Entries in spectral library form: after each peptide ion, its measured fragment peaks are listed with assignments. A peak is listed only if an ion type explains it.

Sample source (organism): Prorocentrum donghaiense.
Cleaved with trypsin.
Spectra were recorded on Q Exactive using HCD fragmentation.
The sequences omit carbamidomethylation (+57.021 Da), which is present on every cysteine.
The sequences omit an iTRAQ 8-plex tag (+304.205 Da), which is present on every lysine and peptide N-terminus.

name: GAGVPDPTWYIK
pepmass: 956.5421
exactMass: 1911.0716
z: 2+
Mz: [136.076, 157.097, 159.092, 305.208, 362.230, 405.273, 433.266, 451.315, 462.295, 490.289, 548.251, 561.364, 564.399, 589.358, 727.464, 801.435, 913.541, 981.527, 999.544, 1111.643, 1323.713]
height: [15, 6, 32, 34, 28, 9, 26, 72, 4, 100, 5, 61, 22, 90, 22, 62, 5, 8, 5, 32, 18]
label: ["imm. Y", "internal GV", "imm. W", "cleaved tag", "b1", "a2", "b2", "y1", "a3", "b3", "internal PTWY", "a4", "y2", "b4", "y3", "b6", "y4", "b8-H2O", "b8", "y6", "y8"]
Certainty: near certain

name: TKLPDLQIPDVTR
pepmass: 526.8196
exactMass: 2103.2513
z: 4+
Mz: [101.071, 158.092, 173.128, 175.118, 185.092, 201.124, 213.086, 242.149, 259.139, 276.166, 294.160, 312.153, 326.170, 358.206, 375.234, 406.256, 410.775, 413.199, 419.780, 454.227, 473.233, 476.322, 490.261, 570.288, 573.356, 582.362, 587.313, 638.905, 700.397, 702.935, 951.635]
height: [14, 9, 2, 26, 12, 2, 52, 2, 9, 5, 20, 8, 10, 2, 46, 7, 5, 2, 48, 6, 2, 56, 24, 7, 3, 77, 100, 14, 10, 20, 2]
label: ["imm. Q", "y1-NH3", "internal VT-CO", "y1", "internal PD-CO", "internal VT", "internal PD", "internal LQ", "y2-NH3", "y2", "y5++", "internal PDV", "internal LPD", "y3-NH3", "y3", "b1", "b2-H2O++", "internal PDVT", "b2++", "internal PDLQ", "y4-NH3", "b3++", "y4", "y5-NH3", "b5-H2O++", "b5++", "y5", "b6++", "y6", "b7++", "b3"]
Certainty: near certain

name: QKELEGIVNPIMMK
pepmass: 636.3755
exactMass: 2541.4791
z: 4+
Mz: [101.071, 102.055, 104.053, 300.154, 305.209, 433.285, 451.315, 497.808, 554.350, 582.356, 618.868, 647.380, 703.922, 713.394, 753.457, 810.478]
height: [12, 8, 21, 5, 28, 16, 77, 25, 18, 31, 23, 100, 57, 58, 33, 66]
label: ["imm. Q", "imm. E", "imm. M", "internal LEG", "cleaved tag", "b2++", "y1", "b3++", "b4++", "y2", "b5++", "b6++", "b7++", "y3", "b8++", "b9++"]
Certainty: near certain

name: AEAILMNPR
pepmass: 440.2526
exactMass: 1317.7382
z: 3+
Mz: [102.055, 104.053, 112.087, 157.133, 158.092, 173.091, 175.119, 185.128, 201.086, 217.136, 245.131, 246.091, 255.144, 272.172, 305.208, 348.252, 369.186, 376.246, 386.213, 477.294, 505.288, 517.253, 548.332, 576.325, 630.336, 689.408, 743.421, 814.451]
height: [18, 17, 5, 5, 11, 3, 42, 3, 3, 14, 4, 5, 59, 26, 14, 4, 18, 67, 23, 14, 100, 73, 14, 81, 78, 15, 5, 10]
label: ["imm. E", "imm. M", "imm. R-NH3", "internal AI-CO", "y1-NH3", "internal EA-CO", "y1", "internal AI", "internal EA", "internal LM-CO", "internal LM", "internal MN", "y2-NH3", "y2", "cleaved tag", "a1", "y3-NH3", "b1", "y3", "a2", "b2", "y4", "a3", "b3", "y5", "b4", "y6", "y7"]
Certainty: near certain